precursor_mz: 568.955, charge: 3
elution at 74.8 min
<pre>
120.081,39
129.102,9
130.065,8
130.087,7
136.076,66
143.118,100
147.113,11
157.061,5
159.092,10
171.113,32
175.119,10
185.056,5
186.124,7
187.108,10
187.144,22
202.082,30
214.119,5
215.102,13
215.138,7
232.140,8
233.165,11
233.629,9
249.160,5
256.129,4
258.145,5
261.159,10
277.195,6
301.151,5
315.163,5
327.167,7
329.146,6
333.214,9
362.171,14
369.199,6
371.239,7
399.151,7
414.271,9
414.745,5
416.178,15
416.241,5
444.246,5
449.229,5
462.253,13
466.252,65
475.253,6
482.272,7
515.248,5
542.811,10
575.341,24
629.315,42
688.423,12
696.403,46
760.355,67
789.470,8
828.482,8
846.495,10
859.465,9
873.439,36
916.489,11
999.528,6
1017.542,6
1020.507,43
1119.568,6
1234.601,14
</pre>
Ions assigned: 120.081 [immonium F], 136.076 [immonium Y], 143.118 [a2], 171.113 [b2], 175.119 [y1], 186.124 [internal NV-CO], 187.108 [internal VD-CO], 202.082 [internal SN], 214.119 [internal NV], 215.102 [internal VD], 232.140 [y2], 233.165 [internal FI-CO], 233.629 [y4++], 258.145 [b3], 261.159 [internal FI], 301.151 [internal SNV], 315.163 [y5++], 329.146 [internal NVD], 362.171 [internal DVF], 369.199 [y3], 416.178 [internal SNVD], 449.229 [y4-NH3], 466.252 [y4], 475.253 [internal DVFI], 629.315 [y5], 760.355 [y6], 873.439 [y7], 1020.507 [y8], 1119.568 [y9], 1234.601 [y10]
First choice: GLSNVDVFIMYPHGR
Confidence: 0.99
Share of listed intensity explained: 68%
From protein: Threonine synthase (Pden_4315, A1BA35)
Organism: Paracoccus denitrificans
Observed mass: 1703.843 Da
Likely co-fragmented peptide: TLRPIDYGTLIESVK (3+), giving 147.113 [y1], 215.138 [b2], 333.214 [y3], 371.239 [b3], 462.253 [y4], 575.341 [y5], 688.423 [y6], 696.403 [b6], 789.470 [y7], 846.495 [y8], 859.465 [b7], 916.489 [b8], 1017.542 [b9]

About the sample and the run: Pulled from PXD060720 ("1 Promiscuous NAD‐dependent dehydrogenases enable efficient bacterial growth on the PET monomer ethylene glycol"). The material is from Paracoccus denitrificans SD1. Conditions of this sample: material: cells. The protease here was trypsin. For these measurements the instrument was Orbitrap Exploris 480 and fragmentation was done by HCD.